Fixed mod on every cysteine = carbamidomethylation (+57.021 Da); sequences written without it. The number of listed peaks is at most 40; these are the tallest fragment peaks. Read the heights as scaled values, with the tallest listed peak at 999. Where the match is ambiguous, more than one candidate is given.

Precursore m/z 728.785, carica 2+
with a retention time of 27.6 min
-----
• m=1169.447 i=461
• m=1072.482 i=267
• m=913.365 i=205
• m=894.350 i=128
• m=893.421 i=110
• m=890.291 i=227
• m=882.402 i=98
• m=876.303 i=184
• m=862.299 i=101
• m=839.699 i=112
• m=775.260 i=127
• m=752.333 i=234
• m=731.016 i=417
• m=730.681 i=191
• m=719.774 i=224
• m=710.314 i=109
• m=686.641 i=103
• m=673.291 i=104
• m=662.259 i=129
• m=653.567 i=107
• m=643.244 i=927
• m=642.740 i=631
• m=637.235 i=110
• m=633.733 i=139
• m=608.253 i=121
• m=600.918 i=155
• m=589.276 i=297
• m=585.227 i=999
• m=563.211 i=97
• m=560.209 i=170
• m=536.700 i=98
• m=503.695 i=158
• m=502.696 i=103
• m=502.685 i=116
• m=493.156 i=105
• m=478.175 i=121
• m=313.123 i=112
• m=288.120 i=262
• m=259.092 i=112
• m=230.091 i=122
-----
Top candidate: TADPCCYGHTQF, strong, 90%
Modified residues: only the fixed ones; Monoisotopic mass: 1455.5547 Da; Intensity explained: 54%; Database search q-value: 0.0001; Protein's organism: Homo sapiens; Precursor neutral mass: 1455.555 Da; Cleavage: one end was not made by the enzyme; Residues the ladder does not order: T1-A2, G8-F12
Fragment matches:
-----
• m=1169.447 i=461 "y9"
• m=1072.482 i=267 "?"
• m=913.365 i=205 "?"
• m=894.350 i=128 "y7-H2O"
• m=893.421 i=110 "?"
• m=890.291 i=227 "?"
• m=882.402 i=98 "?"
• m=876.303 i=184 "?"
• m=862.299 i=101 "?"
• m=839.699 i=112 "?"
• m=775.260 i=127 "internal PCCYGH"
• m=752.333 i=234 "y6"
• m=731.016 i=417 "?"
• m=730.681 i=191 "?"
• m=719.774 i=224 "prec-H2O++"
• m=710.314 i=109 "?"
• m=686.641 i=103 "?"
• m=673.291 i=104 "?"
• m=662.259 i=129 "?"
• m=653.567 i=107 "?"
• m=643.244 i=927 "y10++ isotope"
• m=642.740 i=631 "y10++"
• m=637.235 i=110 "b11-H2O++"
• m=633.733 i=139 "y10-H2O++"
• m=608.253 i=121 "?"
• m=600.918 i=155 "?"
• m=589.276 i=297 "y5"
• m=585.227 i=999 "y9++"
• m=563.211 i=97 "?"
• m=560.209 i=170 "?"
• m=536.700 i=98 "y8++"
• m=503.695 i=158 "?"
• m=502.696 i=103 "?"
• m=502.685 i=116 "?"
• m=493.156 i=105 "?"
• m=478.175 i=121 "?"
• m=313.123 i=112 "?"
• m=288.120 i=262 "b3"
• m=259.092 i=112 "?"
• m=230.091 i=122 "?"
-----

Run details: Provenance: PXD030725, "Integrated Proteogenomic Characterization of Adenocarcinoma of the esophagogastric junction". The sample is from Homo sapiens. Recorded for this sample: material: esophagogastric junction tissue. The protein sample was treated with trypsin for digestion. The mass spectrometer was autoflex.